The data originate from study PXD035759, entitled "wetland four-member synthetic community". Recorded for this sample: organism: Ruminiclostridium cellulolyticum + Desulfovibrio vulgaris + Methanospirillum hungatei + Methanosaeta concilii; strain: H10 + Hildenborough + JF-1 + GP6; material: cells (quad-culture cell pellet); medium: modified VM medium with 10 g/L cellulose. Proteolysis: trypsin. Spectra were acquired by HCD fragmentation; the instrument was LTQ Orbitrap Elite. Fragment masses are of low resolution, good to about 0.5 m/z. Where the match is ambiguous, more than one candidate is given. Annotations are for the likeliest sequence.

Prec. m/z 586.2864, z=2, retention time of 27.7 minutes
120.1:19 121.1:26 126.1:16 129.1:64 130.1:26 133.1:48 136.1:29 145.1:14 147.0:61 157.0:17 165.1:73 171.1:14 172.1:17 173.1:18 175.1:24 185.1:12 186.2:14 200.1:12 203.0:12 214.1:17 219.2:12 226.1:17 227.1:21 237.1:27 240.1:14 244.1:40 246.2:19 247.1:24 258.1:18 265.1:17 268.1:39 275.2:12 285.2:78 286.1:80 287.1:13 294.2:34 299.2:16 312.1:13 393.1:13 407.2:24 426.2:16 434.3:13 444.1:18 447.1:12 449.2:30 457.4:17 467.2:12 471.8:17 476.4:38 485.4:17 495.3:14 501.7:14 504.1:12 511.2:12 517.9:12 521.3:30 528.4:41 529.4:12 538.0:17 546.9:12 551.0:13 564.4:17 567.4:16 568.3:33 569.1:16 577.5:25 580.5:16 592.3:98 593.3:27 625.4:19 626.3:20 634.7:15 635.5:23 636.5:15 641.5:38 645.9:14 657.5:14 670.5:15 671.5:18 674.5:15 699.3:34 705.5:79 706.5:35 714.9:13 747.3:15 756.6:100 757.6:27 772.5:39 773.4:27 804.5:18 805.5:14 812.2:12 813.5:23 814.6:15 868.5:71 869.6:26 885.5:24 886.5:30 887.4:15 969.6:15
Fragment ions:
147.0: y1
294.2: y2
407.2: y3
521.3: y4
592.3: y5
705.5: y6
868.5: y7
969.6: y8
203.0: b2
467.2: b4
129.1: y1-H2O
185.1: b2-H2O
286.1: b3-H2O
449.2: b4-H2O
175.1: a2
577.5: p-H2O++
136.1: immonium Y
593.3: y5 iso1
706.5: y6 iso1
869.6: y7 iso1
Sequence: DSTYLANIM[Oxidation]K (firm, 99%)
Mods: oxidation on M9; Elemental formula: C50H82N12O18S; Precursor error: -0.7 ppm; Intensity explained: 31%; Backbone bonds with an ion: 8 of 9; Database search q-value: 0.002; Source protein: Asparagine synthetase domain-containing protein (Ccel_0984, B8I986); Position in protein: 42-51; Taxon: Ruminiclostridium cellulolyticum